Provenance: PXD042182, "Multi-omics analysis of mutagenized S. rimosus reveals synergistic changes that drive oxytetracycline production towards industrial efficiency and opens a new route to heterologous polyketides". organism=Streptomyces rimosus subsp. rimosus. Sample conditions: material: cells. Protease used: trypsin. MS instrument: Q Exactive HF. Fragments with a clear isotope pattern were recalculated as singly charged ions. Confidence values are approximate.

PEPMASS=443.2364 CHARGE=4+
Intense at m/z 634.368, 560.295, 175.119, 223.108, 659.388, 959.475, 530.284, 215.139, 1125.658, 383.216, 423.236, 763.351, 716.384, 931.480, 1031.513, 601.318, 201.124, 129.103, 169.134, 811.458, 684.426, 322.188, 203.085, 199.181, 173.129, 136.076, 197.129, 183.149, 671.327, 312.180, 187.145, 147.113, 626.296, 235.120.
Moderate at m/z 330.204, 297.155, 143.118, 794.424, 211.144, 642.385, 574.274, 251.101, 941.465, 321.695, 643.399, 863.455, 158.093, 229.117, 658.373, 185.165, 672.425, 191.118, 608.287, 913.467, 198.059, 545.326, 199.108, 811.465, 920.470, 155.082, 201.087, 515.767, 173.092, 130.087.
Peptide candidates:
1) HPYLDHPVPLAFAHR (very strong)
Formula: C84H120N24O19; Calculated monoisotopic mass: 1768.9162 Da; Precursor error: +0.2 ppm; Matched intensity: 30%; Cleavages seen: 9 of 14; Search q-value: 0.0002; From protein: Glycerophosphoryl diester phosphodiesterase (ugpQ1, A0ABY3YT20); Organism: Streptomyces rimosus
What each peak is: [(175.119, "y1"), (959.475, "b8"), (530.284, "y4"), (383.216, "y3"), (763.351, "b6"), (931.480, "a8"), (601.318, "y5"), (811.458, "y7"), (136.076, "Y immonium"), (312.180, "y2"), (626.296, "b5"), (235.120, "b2"), (794.424, "y7-NH3"), (941.465, "b8-H2O"), (158.093, "y1-NH3"), (608.287, "b5-H2O")]